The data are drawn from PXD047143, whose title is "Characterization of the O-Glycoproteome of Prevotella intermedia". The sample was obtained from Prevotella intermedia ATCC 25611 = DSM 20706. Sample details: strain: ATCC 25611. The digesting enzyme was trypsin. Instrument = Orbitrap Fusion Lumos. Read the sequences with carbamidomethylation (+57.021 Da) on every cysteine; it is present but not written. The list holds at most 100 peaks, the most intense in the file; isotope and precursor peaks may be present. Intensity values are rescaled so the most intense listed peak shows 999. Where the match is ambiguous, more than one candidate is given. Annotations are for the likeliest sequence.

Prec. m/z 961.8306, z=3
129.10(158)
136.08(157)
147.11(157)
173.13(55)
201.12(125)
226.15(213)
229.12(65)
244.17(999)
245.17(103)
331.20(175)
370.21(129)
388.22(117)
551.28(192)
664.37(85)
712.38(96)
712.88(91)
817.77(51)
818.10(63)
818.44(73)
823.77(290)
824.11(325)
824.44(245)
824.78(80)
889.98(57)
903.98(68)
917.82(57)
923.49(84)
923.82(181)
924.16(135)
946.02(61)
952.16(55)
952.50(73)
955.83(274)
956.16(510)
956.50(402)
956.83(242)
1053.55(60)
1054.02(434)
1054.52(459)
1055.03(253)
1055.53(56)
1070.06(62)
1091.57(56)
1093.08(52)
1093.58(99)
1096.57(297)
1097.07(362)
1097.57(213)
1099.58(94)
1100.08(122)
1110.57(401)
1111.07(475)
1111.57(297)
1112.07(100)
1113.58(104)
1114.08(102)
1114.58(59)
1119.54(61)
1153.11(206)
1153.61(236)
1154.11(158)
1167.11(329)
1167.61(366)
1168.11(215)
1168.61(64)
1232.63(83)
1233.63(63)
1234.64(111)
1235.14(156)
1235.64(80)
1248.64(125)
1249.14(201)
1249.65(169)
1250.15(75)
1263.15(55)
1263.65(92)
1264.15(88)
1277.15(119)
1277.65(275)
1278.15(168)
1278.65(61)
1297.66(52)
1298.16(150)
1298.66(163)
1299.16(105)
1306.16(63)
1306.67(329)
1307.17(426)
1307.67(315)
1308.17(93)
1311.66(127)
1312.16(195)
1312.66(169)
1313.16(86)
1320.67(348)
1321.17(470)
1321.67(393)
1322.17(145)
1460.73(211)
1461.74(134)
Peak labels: 147.11 = y(1) +K; 244.17 = y(2) +P; 331.20 = y(3) +S; 388.22 = y(4) +G; 551.28 = y(5) +Y; 664.37 = y(6) +I; 712.38 = y(14)++; 1093.08 = y(21)++; 923.49 = y(26)+++; 229.12 = b(2) +DI; 1119.54 = b(10); 1232.63 = b(11) +I; 1460.73 = b(13) +ID; 1054.02 = b(20)++; 1110.57 = b(21)++ +I; 1167.11 = b(22)++ +I; 1248.64 = b(23)++ +Y; 1277.15 = b(24)++ +G; 1320.67 = b(25)++ +S; 129.10 = y(1)-H2O; 226.15 = y(2)-H2O; 370.21 = y(4)-H2O; 1311.66 = b(25)-H2O++; 201.12 = a(2); 955.83 = p-H2O+++; 136.08 = Y immonium; 245.17 = y(2) isotope; 712.88 = y(14)++ isotope; 923.82 = y(26)+++ isotope; 924.16 = y(26)+++ 2nd isotope; 956.16 = p-H2O+++ isotope; 956.50 = p-H2O+++ 2nd isotope; 956.83 = p-H2O+++ 3rd isotope; 1054.52 = b(20)++ isotope; 1055.03 = b(20)++ 2nd isotope; 1055.53 = b(20)++ 3rd isotope; 1093.58 = y(21)++ isotope; 1111.07 = b(21)++ isotope; 1111.57 = b(21)++ 2nd isotope; 1112.07 = b(21)++ 3rd isotope; 1167.61 = b(22)++ isotope; 1168.11 = b(22)++ 2nd isotope; 1168.61 = b(22)++ 3rd isotope; 1233.63 = b(11) isotope; 1249.14 = b(23)++ isotope; 1249.65 = b(23)++ 2nd isotope; 1250.15 = b(23)++ 3rd isotope; 1277.65 = b(24)++ isotope; 1278.15 = b(24)++ 2nd isotope; 1278.65 = b(24)++ 3rd isotope; 1312.16 = b(25)-H2O++ isotope; 1312.66 = b(25)-H2O++ 2nd isotope; 1313.16 = b(25)-H2O++ 3rd isotope; 1321.17 = b(25)++ isotope; 1321.67 = b(25)++ 2nd isotope; 1322.17 = b(25)++ 3rd isotope; 1461.74 = b(13) isotope
Proposed peptide: DIADQRGYSLIIDRSSSTAGIIYGSPK
Match confidence: near certain, 99%
Alternatives: none close
Modifications: none
Calculated monoisotopic mass: 2882.4774 Da
Error: -2.6 ppm
Matched intensity: 67%
Cleavages seen: 13 of 26
Neutral mass: 2882.470 Da